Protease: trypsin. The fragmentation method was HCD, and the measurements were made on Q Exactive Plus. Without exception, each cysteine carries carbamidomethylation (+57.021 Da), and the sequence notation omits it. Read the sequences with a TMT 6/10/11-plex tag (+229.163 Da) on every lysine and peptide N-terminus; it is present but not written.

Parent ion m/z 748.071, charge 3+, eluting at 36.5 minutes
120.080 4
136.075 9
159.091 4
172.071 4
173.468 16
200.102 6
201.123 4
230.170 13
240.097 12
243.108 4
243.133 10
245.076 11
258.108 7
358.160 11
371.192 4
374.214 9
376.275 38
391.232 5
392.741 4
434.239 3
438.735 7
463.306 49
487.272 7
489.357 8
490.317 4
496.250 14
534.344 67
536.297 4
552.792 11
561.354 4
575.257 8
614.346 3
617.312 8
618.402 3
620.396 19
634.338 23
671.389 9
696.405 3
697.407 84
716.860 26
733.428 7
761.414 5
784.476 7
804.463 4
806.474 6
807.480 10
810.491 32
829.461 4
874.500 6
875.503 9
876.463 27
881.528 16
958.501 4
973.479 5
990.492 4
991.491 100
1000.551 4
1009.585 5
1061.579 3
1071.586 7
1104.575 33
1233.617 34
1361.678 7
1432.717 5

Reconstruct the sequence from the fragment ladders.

Precursor m/z 748.071, charge 3+, neutral mass 2241.191 Da.

y ions in order from the C-terminus, measured from water plus a proton (19.018):
y1 376.275: +357.257 = K(+229.16)
y2 463.306: +87.031 = S
y3 534.344: +71.038 = A
y4 697.407: +163.063 = Y
y5 810.491: +113.084 = L/I
y6 881.528: +71.037 = A
y7 1009.585: +128.057 = Q
From the last y ion to the intact peptide (MH+): 1232.61 = residues not identified by this step

From a start of one proton (1.007), the b ions read from the N-terminal end:
b2 487.272: +486.265 = a gap that may be A + W, or C(+57.02) + P, or E + Q, after taking off the terminal +229.16 (this step gives no order)
b3 634.338: +147.066 = F
b5 876.463: +242.125 = a gap that may be E + L/I (this step gives no order)
b6 991.491: +115.028 = D
b7 1104.575: +113.084 = L/I
b8 1233.617: +129.042 = E
b9 1361.678: +128.061 = Q
b10 1432.717: +71.039 = A

The steps fix (486.265 Da)F(242.125 Da)DLEQALYASK, where a mass stands for residues that they leave open. L = Leu or Ile.

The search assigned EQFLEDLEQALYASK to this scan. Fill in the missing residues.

- [+229.1629]-EQ: calculated 486.264, observed 486.265
- LE: calculated 242.127, observed 242.125
Total: 2241.193 Da calculated, 2241.191 Da from the precursor.

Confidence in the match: 0.99
Assignments:
  120.080 Imm-F
  136.075 Imm-Y
  200.102 internal QA
  230.170 intact tag
  240.097 internal EQ-H2O
  243.133 internal LE
  245.076 internal ED
  258.108 internal EQ
  358.160 internal LED
  371.192 internal LEQ
  376.275 y1
  463.306 y2
  487.272 b2
  534.344 y3
  617.312 b3-NH3
  634.338 b3
  697.407 y4
  810.491 y5
  876.463 b5
  881.528 y6
  973.479 b6-H2O
  991.491 b6
  1009.585 y7
  1104.575 b7
  1233.617 b8
  1361.678 b9
  1432.717 b10